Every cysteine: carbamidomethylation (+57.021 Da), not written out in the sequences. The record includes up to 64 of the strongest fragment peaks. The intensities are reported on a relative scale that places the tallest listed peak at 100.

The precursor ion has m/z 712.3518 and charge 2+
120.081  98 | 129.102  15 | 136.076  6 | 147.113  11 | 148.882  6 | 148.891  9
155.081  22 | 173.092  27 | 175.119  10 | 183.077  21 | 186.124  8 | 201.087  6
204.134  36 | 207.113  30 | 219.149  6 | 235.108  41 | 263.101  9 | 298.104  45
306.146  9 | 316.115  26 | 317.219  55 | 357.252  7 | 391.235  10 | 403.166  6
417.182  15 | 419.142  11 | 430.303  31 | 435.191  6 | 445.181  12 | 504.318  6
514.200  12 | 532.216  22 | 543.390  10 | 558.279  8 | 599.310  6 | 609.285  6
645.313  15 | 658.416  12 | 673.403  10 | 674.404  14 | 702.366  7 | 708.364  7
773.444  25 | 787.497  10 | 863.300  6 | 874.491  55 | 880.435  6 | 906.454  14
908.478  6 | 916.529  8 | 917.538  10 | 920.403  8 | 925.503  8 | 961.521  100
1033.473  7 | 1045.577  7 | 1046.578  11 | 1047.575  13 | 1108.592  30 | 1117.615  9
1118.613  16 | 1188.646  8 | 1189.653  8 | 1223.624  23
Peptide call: EADFSTDDIILGK (prob. 0.99)
Modifications: none; Chemical formula: C62H98N14O24; Monoisotopic mass: 1422.6878 Da; Precursor error: +0.8 ppm; Backbone bonds with an ion: 11 of 12; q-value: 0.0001; Observed mass: 1422.689 Da; Residues the ladder does not order: E1-A2
Fragment matches:
147.113: y(1) +K
204.134: y(2) +G
317.219: y(3) +L
430.303: y(4) +I
543.390: y(5) +I
658.416: y(6) +D
773.444: y(7) +D
874.491: y(8) +T
961.521: y(9) +S
1108.592: y(10) +F
1223.624: y(11) +D
201.087: b(2) +EA
316.115: b(3) +D
129.102: y(1)-H2O
186.124: y(2)-H2O
183.077: b(2)-H2O
298.104: b(3)-H2O
863.300: b(8)-H2O
173.092: a(2)
207.113: int. FS-CO
235.108: int. FS
263.101: int. DF
419.142: int. STDD
120.081: immonium F

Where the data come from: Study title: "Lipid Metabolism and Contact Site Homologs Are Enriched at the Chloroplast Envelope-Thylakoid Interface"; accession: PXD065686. Species sampled: Lathyrus oleraceus. Recorded for this sample: material: chloroplast membrane fraction; extract: sucrose gradient membrane fraction, in-gel tryptic digest. Enzyme used for proteolysis: trypsin. Instrument: Orbitrap Eclipse.